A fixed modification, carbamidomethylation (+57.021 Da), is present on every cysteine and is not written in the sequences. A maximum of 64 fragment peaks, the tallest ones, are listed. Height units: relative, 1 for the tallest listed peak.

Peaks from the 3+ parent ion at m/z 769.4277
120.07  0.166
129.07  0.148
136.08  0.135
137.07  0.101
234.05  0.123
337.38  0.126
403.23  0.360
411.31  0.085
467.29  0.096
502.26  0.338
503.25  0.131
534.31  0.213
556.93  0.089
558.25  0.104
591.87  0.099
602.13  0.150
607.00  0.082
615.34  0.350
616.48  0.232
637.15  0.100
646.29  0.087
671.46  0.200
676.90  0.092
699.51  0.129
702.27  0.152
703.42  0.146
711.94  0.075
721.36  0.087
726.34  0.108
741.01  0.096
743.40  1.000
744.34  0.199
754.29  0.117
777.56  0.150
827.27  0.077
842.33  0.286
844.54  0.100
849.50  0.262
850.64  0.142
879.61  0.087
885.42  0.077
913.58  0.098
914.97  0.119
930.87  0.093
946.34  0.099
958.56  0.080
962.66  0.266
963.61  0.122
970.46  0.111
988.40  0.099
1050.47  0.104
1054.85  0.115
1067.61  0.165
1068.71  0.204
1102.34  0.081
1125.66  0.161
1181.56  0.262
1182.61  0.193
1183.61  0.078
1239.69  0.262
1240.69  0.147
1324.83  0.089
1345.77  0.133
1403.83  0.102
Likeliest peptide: KYPTVLFIYGGPQVQLVNNR
P(correct): 99%
Modifications: none
Precursor error: +1.3 ppm
Intensity explained: 53%
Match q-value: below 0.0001
Protein match: Dipeptidyl peptidase 8 (DPP8, Q6V1X1)
Location: 661-680
Precursor neutral mass: 2305.261 Da
Order not shown by the fragments: K1-L6, N18-R20
Marked peaks: y3 (403.23); y4 (502.26); y5 (615.34); y6 (743.40); y7 (842.33); y8 (970.46); y9 (1067.61); y9^2 (534.31); y11 (1181.56); b6 (702.27); b7 (849.50); b8 (962.66); b9 (1125.66); b11 (1239.69); y6-NH3 (726.34); Imm-F (120.07); Imm-Y (136.08); y4 13C (503.25); y6 13C (744.34); b7 13C (850.64); b8 13C (963.61); b11 13C (1240.69)

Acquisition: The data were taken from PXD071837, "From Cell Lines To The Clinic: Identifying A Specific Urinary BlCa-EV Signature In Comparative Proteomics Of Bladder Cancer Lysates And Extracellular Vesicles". The sample was prepared from Homo sapiens. The digesting enzyme was trypsin. How were the spectra acquired? On Orbitrap Eclipse, using HCD. Expect fragment mass errors of up to 0.5 m/z.